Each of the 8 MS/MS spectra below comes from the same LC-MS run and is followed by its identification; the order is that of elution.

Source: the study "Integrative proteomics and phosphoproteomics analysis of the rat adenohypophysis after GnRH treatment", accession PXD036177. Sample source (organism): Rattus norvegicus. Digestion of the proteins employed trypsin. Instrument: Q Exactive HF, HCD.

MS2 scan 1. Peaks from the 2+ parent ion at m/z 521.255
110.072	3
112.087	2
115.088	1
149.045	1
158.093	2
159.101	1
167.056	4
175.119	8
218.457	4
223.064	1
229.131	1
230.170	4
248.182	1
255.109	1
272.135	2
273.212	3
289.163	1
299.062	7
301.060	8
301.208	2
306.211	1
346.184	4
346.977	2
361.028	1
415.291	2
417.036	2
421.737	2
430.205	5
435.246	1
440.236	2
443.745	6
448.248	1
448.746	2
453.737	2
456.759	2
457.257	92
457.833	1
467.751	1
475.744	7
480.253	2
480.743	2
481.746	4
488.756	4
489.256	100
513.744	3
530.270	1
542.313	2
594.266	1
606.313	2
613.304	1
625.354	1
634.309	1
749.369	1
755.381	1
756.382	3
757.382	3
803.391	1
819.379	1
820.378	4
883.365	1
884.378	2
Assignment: (tmt)-AM(ox)GTM(ox)NR (high)
Monoisotopic mass: 1040.4946 Da; Residues the ladder does not order: G3-T4
What each peak is:
110.072	3	unassigned
112.087	2	Imm-R-17
115.088	1	unassigned
149.045	1	unassigned
158.093	2	y1-17
159.101	1	unassigned
167.056	4	unassigned
175.119	8	y1
218.457	4	unassigned
223.064	1	unassigned
229.131	1	unassigned
230.170	4	intact tag
248.182	1	unassigned
255.109	1	unassigned
272.135	2	y2-17
273.212	3	a1
289.163	1	y2
299.062	7	unassigned
301.060	8	unassigned
301.208	2	b1
306.211	1	unassigned
346.184	4	unassigned
346.977	2	unassigned
361.028	1	unassigned
415.291	2	unassigned
417.036	2	unassigned
421.737	2	unassigned
430.205	5	unassigned
435.246	1	unassigned
440.236	2	unassigned
443.745	6	unassigned
448.248	1	b2
448.746	2	unassigned
453.737	2	unassigned
456.759	2	unassigned
457.257	92	unassigned
457.833	1	unassigned
467.751	1	unassigned
475.744	7	unassigned
480.253	2	unassigned
480.743	2	unassigned
481.746	4	unassigned
488.756	4	unassigned
489.256	100	precursor-64(2+)
513.744	3	unassigned
530.270	1	y5-64
542.313	2	b4-64
594.266	1	y5
606.313	2	b4
613.304	1	unassigned
625.354	1	unassigned
634.309	1	unassigned
749.369	1	unassigned
755.381	1	unassigned
756.382	3	unassigned
757.382	3	unassigned
803.391	1	b6-64
819.379	1	unassigned
820.378	4	unassigned
883.365	1	unassigned
884.378	2	unassigned

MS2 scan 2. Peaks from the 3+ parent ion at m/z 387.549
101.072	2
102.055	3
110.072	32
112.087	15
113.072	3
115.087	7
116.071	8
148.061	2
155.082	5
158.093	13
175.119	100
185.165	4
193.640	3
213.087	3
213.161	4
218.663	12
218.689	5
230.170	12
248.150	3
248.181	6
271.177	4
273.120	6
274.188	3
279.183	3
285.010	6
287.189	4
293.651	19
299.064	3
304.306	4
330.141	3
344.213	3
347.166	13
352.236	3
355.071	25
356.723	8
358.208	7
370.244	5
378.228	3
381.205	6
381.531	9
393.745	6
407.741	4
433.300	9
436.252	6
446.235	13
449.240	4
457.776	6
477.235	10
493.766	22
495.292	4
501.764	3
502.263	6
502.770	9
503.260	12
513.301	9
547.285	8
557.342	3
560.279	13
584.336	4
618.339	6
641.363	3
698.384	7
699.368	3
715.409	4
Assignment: (tmt)-RGSAGGVGDR (very high)
Monoisotopic mass: 1159.6261 Da; Residues the ladder does not order: G2-A4
What each peak is:
101.072	2	unassigned
102.055	3	unassigned
110.072	32	unassigned
112.087	15	Imm-R-17
113.072	3	unassigned
115.087	7	unassigned
116.071	8	unassigned
148.061	2	unassigned
155.082	5	unassigned
158.093	13	y1-17
175.119	100	y1
185.165	4	unassigned
193.640	3	b1(2+)
213.087	3	unassigned
213.161	4	unassigned
218.663	12	unassigned
218.689	5	unassigned
230.170	12	intact tag
248.150	3	unassigned
248.181	6	unassigned
271.177	4	unassigned
273.120	6	y2-17
274.188	3	unassigned
279.183	3	unassigned
285.010	6	unassigned
287.189	4	unassigned
293.651	19	unassigned
299.064	3	unassigned
304.306	4	unassigned
330.141	3	y3-17
344.213	3	unassigned
347.166	13	y3
352.236	3	unassigned
355.071	25	unassigned
356.723	8	unassigned
358.208	7	b6(2+)
370.244	5	unassigned
378.228	3	unassigned
381.205	6	unassigned
381.531	9	unassigned
393.745	6	unassigned
407.741	4	b7(2+)
433.300	9	unassigned
436.252	6	b8(2+)
446.235	13	y4
449.240	4	unassigned
457.776	6	unassigned
477.235	10	unassigned
493.766	22	b9(2+)
495.292	4	unassigned
501.764	3	unassigned
502.263	6	unassigned
502.770	9	unassigned
503.260	12	y5
513.301	9	b3-17
547.285	8	unassigned
557.342	3	unassigned
560.279	13	y6
584.336	4	b4-17
618.339	6	unassigned
641.363	3	b5-17
698.384	7	b6-17
699.368	3	unassigned
715.409	4	b6

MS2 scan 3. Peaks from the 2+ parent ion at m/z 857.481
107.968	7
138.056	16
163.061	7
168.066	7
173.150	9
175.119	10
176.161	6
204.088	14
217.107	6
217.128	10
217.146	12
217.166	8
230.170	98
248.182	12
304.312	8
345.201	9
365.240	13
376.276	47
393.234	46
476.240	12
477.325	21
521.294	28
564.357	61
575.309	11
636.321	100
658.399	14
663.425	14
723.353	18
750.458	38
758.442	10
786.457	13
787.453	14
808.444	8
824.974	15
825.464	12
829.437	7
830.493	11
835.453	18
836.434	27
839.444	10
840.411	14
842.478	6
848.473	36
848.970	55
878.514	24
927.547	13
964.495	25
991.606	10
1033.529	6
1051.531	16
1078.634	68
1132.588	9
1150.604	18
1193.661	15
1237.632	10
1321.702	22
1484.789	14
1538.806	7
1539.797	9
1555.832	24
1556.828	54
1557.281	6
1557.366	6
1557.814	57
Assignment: (tmt)-YQDSLQSVSTK(tmt) (very high)
Monoisotopic mass: 1712.9351 Da; Residues the ladder does not order: none
What each peak is:
107.968	7	unassigned
138.056	16	unassigned
163.061	7	unassigned
168.066	7	unassigned
173.150	9	unassigned
175.119	10	unassigned
176.161	6	unassigned
204.088	14	unassigned
217.107	6	unassigned
217.128	10	unassigned
217.146	12	unassigned
217.166	8	unassigned
230.170	98	intact tag
248.182	12	unassigned
304.312	8	unassigned
345.201	9	unassigned
365.240	13	a1
376.276	47	y1
393.234	46	b1
476.240	12	unassigned
477.325	21	y2
521.294	28	b2
564.357	61	y3
575.309	11	unassigned
636.321	100	b3
658.399	14	unassigned
663.425	14	y4
723.353	18	b4
750.458	38	y5
758.442	10	unassigned
786.457	13	unassigned
787.453	14	unassigned
808.444	8	a5
824.974	15	unassigned
825.464	12	unassigned
829.437	7	unassigned
830.493	11	unassigned
835.453	18	unassigned
836.434	27	b5
839.444	10	unassigned
840.411	14	unassigned
842.478	6	unassigned
848.473	36	precursor-18(2+)
848.970	55	precursor-17(2+)
878.514	24	y6
927.547	13	unassigned
964.495	25	b6
991.606	10	y7
1033.529	6	unassigned
1051.531	16	b7
1078.634	68	y8
1132.588	9	b8-18
1150.604	18	b8
1193.661	15	y9
1237.632	10	b9
1321.702	22	unassigned
1484.789	14	unassigned
1538.806	7	unassigned
1539.797	9	unassigned
1555.832	24	unassigned
1556.828	54	unassigned
1557.281	6	unassigned
1557.366	6	unassigned
1557.814	57	unassigned

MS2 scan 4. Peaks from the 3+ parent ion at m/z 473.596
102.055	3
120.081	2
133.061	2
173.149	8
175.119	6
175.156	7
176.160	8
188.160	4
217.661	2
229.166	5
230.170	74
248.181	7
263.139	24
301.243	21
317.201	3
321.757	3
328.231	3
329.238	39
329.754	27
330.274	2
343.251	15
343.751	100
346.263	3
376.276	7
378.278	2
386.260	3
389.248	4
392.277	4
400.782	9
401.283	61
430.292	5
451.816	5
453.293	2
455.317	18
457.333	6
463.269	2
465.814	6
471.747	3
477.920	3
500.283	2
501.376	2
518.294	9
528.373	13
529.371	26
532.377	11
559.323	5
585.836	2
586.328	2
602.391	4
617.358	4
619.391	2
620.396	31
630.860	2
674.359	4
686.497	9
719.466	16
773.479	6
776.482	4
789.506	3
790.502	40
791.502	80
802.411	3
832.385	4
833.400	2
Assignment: (tmt)-SLEDQVETLR (high)
Monoisotopic mass: 1417.7616 Da; Residues the ladder does not order: T8-L9
What each peak is:
102.055	3	Imm-E
120.081	2	unassigned
133.061	2	unassigned
173.149	8	unassigned
175.119	6	y1
175.156	7	unassigned
176.160	8	unassigned
188.160	4	unassigned
217.661	2	unassigned
229.166	5	unassigned
230.170	74	intact tag
248.181	7	unassigned
263.139	24	unassigned
301.243	21	unassigned
317.201	3	b1
321.757	3	unassigned
328.231	3	unassigned
329.238	39	unassigned
329.754	27	unassigned
330.274	2	unassigned
343.251	15	unassigned
343.751	100	unassigned
346.263	3	unassigned
376.276	7	unassigned
378.278	2	unassigned
386.260	3	unassigned
389.248	4	y3
392.277	4	unassigned
400.782	9	unassigned
401.283	61	unassigned
430.292	5	b2
451.816	5	unassigned
453.293	2	unassigned
455.317	18	unassigned
457.333	6	unassigned
463.269	2	unassigned
465.814	6	unassigned
471.747	3	unassigned
477.920	3	unassigned
500.283	2	y4-18
501.376	2	unassigned
518.294	9	y4
528.373	13	unassigned
529.371	26	unassigned
532.377	11	unassigned
559.323	5	b3
585.836	2	unassigned
586.328	2	unassigned
602.391	4	unassigned
617.358	4	y5
619.391	2	unassigned
620.396	31	unassigned
630.860	2	unassigned
674.359	4	b4
686.497	9	unassigned
719.466	16	unassigned
773.479	6	unassigned
776.482	4	unassigned
789.506	3	unassigned
790.502	40	unassigned
791.502	80	unassigned
802.411	3	b5
832.385	4	unassigned
833.400	2	unassigned

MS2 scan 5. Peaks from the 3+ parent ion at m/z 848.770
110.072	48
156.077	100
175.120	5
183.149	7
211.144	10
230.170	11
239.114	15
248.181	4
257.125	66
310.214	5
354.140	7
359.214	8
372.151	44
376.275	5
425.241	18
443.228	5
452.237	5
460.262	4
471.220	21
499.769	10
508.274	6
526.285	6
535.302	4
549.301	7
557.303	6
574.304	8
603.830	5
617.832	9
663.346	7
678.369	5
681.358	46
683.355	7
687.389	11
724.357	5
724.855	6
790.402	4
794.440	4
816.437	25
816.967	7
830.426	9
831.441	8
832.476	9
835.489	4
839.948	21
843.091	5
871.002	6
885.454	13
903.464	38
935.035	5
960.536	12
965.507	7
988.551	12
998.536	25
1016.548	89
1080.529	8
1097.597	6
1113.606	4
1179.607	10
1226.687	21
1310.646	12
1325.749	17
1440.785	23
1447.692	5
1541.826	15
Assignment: (tmt)-FVLQDGAHHMVDSNEISFIR (high)
Monoisotopic mass: 2543.2794 Da; Residues the ladder does not order: F1-D5, G6-A7, S13-I19
What each peak is:
110.072	48	Imm-H
156.077	100	unassigned
175.120	5	y1
183.149	7	unassigned
211.144	10	unassigned
230.170	11	intact tag
239.114	15	unassigned
248.181	4	unassigned
257.125	66	unassigned
310.214	5	unassigned
354.140	7	unassigned
359.214	8	unassigned
372.151	44	unassigned
376.275	5	unassigned
425.241	18	unassigned
443.228	5	unassigned
452.237	5	unassigned
460.262	4	unassigned
471.220	21	unassigned
499.769	10	unassigned
508.274	6	unassigned
526.285	6	unassigned
535.302	4	unassigned
549.301	7	b8(2+)
557.303	6	unassigned
574.304	8	unassigned
603.830	5	unassigned
617.832	9	b9(2+)
663.346	7	unassigned
678.369	5	unassigned
681.358	46	unassigned
683.355	7	b10(2+)
687.389	11	unassigned
724.357	5	y12(2+)
724.855	6	y12(2+) iso1
790.402	4	b12(2+)
794.440	4	unassigned
816.437	25	unassigned
816.967	7	unassigned
830.426	9	unassigned
831.441	8	unassigned
832.476	9	b5
835.489	4	unassigned
839.948	21	unassigned
843.091	5	precursor-17(3+)
871.002	6	unassigned
885.454	13	unassigned
903.464	38	unassigned
935.035	5	unassigned
960.536	12	b7
965.507	7	y8
988.551	12	unassigned
998.536	25	unassigned
1016.548	89	unassigned
1080.529	8	y9
1097.597	6	b8
1113.606	4	unassigned
1179.607	10	y10
1226.687	21	unassigned
1310.646	12	y11
1325.749	17	unassigned
1440.785	23	unassigned
1447.692	5	y12
1541.826	15	unassigned

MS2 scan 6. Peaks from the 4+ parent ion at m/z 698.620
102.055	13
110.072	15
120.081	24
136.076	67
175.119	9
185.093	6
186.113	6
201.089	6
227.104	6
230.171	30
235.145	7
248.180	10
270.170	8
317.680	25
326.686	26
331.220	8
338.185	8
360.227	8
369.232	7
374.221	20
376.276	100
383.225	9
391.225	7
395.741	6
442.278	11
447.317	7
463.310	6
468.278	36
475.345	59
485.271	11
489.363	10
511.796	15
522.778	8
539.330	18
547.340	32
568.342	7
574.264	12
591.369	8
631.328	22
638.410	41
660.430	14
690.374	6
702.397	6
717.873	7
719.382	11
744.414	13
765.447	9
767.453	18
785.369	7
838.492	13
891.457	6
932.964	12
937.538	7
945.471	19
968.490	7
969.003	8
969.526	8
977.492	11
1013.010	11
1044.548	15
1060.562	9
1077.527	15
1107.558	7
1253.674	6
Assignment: (tmt)-THPSIFGIFDGHGGETAAEYVK(tmt) (very high)
Monoisotopic mass: 2790.4383 Da; Residues the ladder does not order: P3-S4, F6-G7, I8-H12, G13-E15, T16-A17
What each peak is:
102.055	13	Imm-E
110.072	15	Imm-H
120.081	24	Imm-F
136.076	67	Imm-Y
175.119	9	unassigned
185.093	6	PS internal
186.113	6	unassigned
201.089	6	AE internal
227.104	6	unassigned
230.171	30	intact tag
235.145	7	unassigned
248.180	10	unassigned
270.170	8	unassigned
317.680	25	b4-18(2+)
326.686	26	b4(2+)
331.220	8	b1
338.185	8	unassigned
360.227	8	unassigned
369.232	7	unassigned
374.221	20	b5-18(2+)
376.276	100	y1
383.225	9	b5(2+)
391.225	7	unassigned
395.741	6	unassigned
442.278	11	unassigned
447.317	7	unassigned
463.310	6	unassigned
468.278	36	b2
475.345	59	y2
485.271	11	b7(2+)
489.363	10	unassigned
511.796	15	unassigned
522.778	8	unassigned
539.330	18	unassigned
547.340	32	unassigned
568.342	7	unassigned
574.264	12	unassigned
591.369	8	unassigned
631.328	22	unassigned
638.410	41	y3
660.430	14	unassigned
690.374	6	unassigned
702.397	6	unassigned
717.873	7	unassigned
719.382	11	unassigned
744.414	13	unassigned
765.447	9	b5
767.453	18	y4
785.369	7	unassigned
838.492	13	y5
891.457	6	b15(2+)
932.964	12	b16-18(2+)
937.538	7	unassigned
945.471	19	unassigned
968.490	7	b17-18(2+)
969.003	8	unassigned
969.526	8	b7
977.492	11	b17(2+)
1013.010	11	b18(2+)
1044.548	15	unassigned
1060.562	9	unassigned
1077.527	15	b19(2+)
1107.558	7	unassigned
1253.674	6	y10
Probably mixed in: (tmt)-SGDAAIVDM(ox)VPGK(tmt)PM(ox)C(cam)VESFSDYPPLGR, 5+, precursor 697.95. Ions: y1 175.12, y4 442.28, y5 539.33, b5 631.33, y6 702.40, b6 744.41

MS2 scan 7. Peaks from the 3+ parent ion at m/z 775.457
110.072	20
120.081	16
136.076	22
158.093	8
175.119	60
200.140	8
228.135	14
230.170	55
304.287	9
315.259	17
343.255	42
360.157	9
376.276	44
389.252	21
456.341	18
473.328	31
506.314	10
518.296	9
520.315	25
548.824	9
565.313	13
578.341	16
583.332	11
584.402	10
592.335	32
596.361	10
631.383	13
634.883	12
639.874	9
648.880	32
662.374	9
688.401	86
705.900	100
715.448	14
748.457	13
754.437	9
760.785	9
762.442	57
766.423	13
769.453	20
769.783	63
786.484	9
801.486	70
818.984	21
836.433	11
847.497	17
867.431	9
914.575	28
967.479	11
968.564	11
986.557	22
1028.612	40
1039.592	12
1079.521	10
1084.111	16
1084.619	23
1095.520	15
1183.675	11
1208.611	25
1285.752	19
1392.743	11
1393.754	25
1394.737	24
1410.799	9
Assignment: (tmt)-VRPLNTEGSLNLLGLETIR (very high)
Monoisotopic mass: 2323.3426 Da; Residues the ladder does not order: V1-E7, T17-I18
What each peak is:
110.072	20	unassigned
120.081	16	unassigned
136.076	22	unassigned
158.093	8	y1-17
175.119	60	y1
200.140	8	LN-28 internal
228.135	14	LN internal
230.170	55	intact tag
304.287	9	unassigned
315.259	17	unassigned
343.255	42	unassigned
360.157	9	unassigned
376.276	44	unassigned
389.252	21	y3
456.341	18	unassigned
473.328	31	unassigned
506.314	10	unassigned
518.296	9	y4
520.315	25	b7(2+)
548.824	9	b8(2+)
565.313	13	unassigned
578.341	16	unassigned
583.332	11	b9-18(2+)
584.402	10	unassigned
592.335	32	b9(2+)
596.361	10	unassigned
631.383	13	y5
634.883	12	unassigned
639.874	9	b10-18(2+)
648.880	32	b10(2+)
662.374	9	unassigned
688.401	86	y6
705.900	100	b11(2+)
715.448	14	unassigned
748.457	13	unassigned
754.437	9	unassigned
760.785	9	unassigned
762.442	57	b12(2+)
766.423	13	unassigned
769.453	20	precursor-18(3+)
769.783	63	precursor-17(3+)
786.484	9	unassigned
801.486	70	y7
818.984	21	b13(2+)
836.433	11	unassigned
847.497	17	b14(2+)
867.431	9	unassigned
914.575	28	y8
967.479	11	unassigned
968.564	11	b16(2+)
986.557	22	unassigned
1028.612	40	y9
1039.592	12	unassigned
1079.521	10	unassigned
1084.111	16	unassigned
1084.619	23	unassigned
1095.520	15	unassigned
1183.675	11	b9
1208.611	25	unassigned
1285.752	19	y12
1392.743	11	unassigned
1393.754	25	b11-17
1394.737	24	unassigned
1410.799	9	b11

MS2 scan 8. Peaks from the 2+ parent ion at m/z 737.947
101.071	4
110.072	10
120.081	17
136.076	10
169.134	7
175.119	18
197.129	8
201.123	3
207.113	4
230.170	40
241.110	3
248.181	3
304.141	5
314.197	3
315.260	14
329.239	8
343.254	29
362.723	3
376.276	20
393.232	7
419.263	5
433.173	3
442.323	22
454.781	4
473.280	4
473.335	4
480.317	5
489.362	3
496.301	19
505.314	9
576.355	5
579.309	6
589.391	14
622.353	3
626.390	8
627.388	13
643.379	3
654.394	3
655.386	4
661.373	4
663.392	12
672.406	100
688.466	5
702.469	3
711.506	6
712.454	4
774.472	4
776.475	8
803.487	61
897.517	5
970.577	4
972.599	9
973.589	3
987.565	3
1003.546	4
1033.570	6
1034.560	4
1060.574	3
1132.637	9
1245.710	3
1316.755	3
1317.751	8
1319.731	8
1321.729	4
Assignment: (tmt)-IVFVDPSLTVR (very high)
Monoisotopic mass: 1473.8758 Da; Residues the ladder does not order: P6-S7, L8-V10
What each peak is:
101.071	4	unassigned
110.072	10	unassigned
120.081	17	Imm-F
136.076	10	unassigned
169.134	7	unassigned
175.119	18	y1
197.129	8	unassigned
201.123	3	SL internal
207.113	4	unassigned
230.170	40	intact tag
241.110	3	unassigned
248.181	3	unassigned
304.141	5	unassigned
314.197	3	unassigned
315.260	14	a1
329.239	8	unassigned
343.254	29	b1
362.723	3	unassigned
376.276	20	unassigned
393.232	7	unassigned
419.263	5	unassigned
433.173	3	unassigned
442.323	22	b2
454.781	4	unassigned
473.280	4	unassigned
473.335	4	unassigned
480.317	5	unassigned
489.362	3	unassigned
496.301	19	unassigned
505.314	9	unassigned
576.355	5	unassigned
579.309	6	unassigned
589.391	14	b3
622.353	3	unassigned
626.390	8	unassigned
627.388	13	unassigned
643.379	3	unassigned
654.394	3	y6-18
655.386	4	unassigned
661.373	4	unassigned
663.392	12	unassigned
672.406	100	y6
688.466	5	b4
702.469	3	unassigned
711.506	6	unassigned
712.454	4	unassigned
774.472	4	unassigned
776.475	8	unassigned
803.487	61	b5
897.517	5	unassigned
970.577	4	unassigned
972.599	9	unassigned
973.589	3	unassigned
987.565	3	b7
1003.546	4	unassigned
1033.570	6	y9
1034.560	4	unassigned
1060.574	3	unassigned
1132.637	9	y10
1245.710	3	unassigned
1316.755	3	unassigned
1317.751	8	unassigned
1319.731	8	unassigned
1321.729	4	unassigned